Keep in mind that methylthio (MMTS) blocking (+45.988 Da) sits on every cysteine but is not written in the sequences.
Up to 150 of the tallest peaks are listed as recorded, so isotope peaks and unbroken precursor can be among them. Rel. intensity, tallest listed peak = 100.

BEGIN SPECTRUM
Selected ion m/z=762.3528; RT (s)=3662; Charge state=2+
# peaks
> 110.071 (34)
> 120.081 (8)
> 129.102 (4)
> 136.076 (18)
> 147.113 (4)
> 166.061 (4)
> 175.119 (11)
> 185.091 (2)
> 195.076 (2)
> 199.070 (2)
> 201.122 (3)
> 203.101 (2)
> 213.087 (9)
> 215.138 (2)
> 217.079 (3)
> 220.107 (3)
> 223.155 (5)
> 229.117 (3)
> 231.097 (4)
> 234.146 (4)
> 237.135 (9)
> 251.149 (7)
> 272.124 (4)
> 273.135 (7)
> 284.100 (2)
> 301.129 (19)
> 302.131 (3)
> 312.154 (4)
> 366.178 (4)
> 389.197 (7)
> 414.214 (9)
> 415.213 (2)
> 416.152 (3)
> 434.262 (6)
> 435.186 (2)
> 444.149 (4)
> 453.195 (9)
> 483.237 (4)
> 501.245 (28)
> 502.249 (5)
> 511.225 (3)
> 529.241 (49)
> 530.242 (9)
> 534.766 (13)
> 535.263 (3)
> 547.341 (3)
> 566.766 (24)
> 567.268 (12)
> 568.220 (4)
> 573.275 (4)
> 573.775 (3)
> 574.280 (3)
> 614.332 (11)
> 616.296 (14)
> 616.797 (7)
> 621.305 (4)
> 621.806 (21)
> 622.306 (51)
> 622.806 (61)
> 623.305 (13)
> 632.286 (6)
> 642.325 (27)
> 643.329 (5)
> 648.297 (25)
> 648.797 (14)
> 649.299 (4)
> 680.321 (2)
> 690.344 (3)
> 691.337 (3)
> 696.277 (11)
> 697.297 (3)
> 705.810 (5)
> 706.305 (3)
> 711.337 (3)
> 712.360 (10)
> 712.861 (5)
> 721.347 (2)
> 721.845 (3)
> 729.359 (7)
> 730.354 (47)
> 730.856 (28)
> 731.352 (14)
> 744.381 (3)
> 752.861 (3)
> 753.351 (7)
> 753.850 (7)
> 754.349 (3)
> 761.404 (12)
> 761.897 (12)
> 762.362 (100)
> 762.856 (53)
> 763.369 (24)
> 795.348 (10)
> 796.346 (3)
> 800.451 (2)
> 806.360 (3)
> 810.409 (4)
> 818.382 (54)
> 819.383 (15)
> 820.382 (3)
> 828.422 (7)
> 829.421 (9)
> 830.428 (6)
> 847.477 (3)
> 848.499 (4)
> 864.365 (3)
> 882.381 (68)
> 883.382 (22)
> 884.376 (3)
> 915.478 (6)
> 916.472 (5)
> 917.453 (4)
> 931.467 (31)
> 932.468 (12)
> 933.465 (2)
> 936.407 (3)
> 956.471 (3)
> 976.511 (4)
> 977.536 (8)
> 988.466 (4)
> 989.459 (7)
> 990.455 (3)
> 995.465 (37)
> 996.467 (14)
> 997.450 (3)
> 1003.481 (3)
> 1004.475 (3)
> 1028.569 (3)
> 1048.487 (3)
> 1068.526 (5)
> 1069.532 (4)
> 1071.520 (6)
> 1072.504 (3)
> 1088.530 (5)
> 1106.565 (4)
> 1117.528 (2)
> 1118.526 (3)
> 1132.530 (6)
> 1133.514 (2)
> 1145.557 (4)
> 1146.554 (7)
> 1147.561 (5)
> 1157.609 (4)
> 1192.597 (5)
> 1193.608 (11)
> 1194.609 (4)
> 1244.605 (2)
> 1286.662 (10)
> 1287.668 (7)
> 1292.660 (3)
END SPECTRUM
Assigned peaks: 175.119 y1 +R, 453.195 y3 +MM[Oxidation], 568.220 y4 +D, 696.277 y5 +Q, 795.348 y6 +V, 882.381 y7 +S, 995.465 y8 +I, 1132.530 y9 +H, 566.766 y9++, 648.297 y10++ +Y, 705.810 y11++ +D, 229.117 b2 +LD, 529.241 b4 +YH, 642.325 b5 +I, 729.359 b6 +S, 828.422 b7 +V, 1071.520 b9 +QD, 389.197 y3-CH4SO, 435.186 y3-H2O, 632.286 y5-CH4SO, 731.352 y6-CH4SO, 818.382 y7-CH4SO, 864.365 y7-H2O, 931.467 y8-CH4SO, 1068.526 y9-CH4SO, 534.766 y9-CH4SO++, 616.296 y10-CH4SO++, 697.297 y11-NH3++, 511.225 b4-H2O, 810.409 b7-H2O, 201.122 a2, 501.245 a4, 614.332 a5, 730.354 p-CH4SO++, 753.351 p-H2O++, 414.214 int YHI, 110.071 imm. H, 136.076 imm. Y, 502.249 a4 isotope, 530.242 b4 isotope, 535.263 y9-CH4SO++ isotope, 567.268 y9++ isotope, 616.797 y10-CH4SO++ isotope, 643.329 b5 isotope, 648.797 y10++ isotope, 649.299 y10++ 2nd isotope, 706.305 y11++ isotope, 730.856 p-CH4SO++ isotope, 753.850 p-H2O++ isotope, 754.349 p-H2O++ 2nd isotope, 796.346 y6 isotope, 819.383 y7-CH4SO isotope, 820.382 y7-CH4SO 2nd isotope, 883.382 y7 isotope, 932.468 y8-CH4SO isotope, 933.465 y8-CH4SO 2nd isotope, 996.467 y8 isotope, 1069.532 y9-CH4SO isotope
Potential peptides:
- LDYHISVQDMM[Oxidation]R (weak)
- LDYHISVQDM[Oxidation]MR (weak)
Same sequence; the site is what is uncertain.
Organism: Rattus norvegicus

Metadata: The sample analysed here came from Rattus norvegicus. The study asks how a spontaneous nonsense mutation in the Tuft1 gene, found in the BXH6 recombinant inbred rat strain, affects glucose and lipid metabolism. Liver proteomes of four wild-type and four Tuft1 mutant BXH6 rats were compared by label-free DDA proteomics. Sample details: strain: BXH6 recombinant inbred; material: liver; genotype: Tuft1 nonsense mutant. The enzyme used for digestion was trypsin. Setup: Orbitrap Exploris 480, HCD.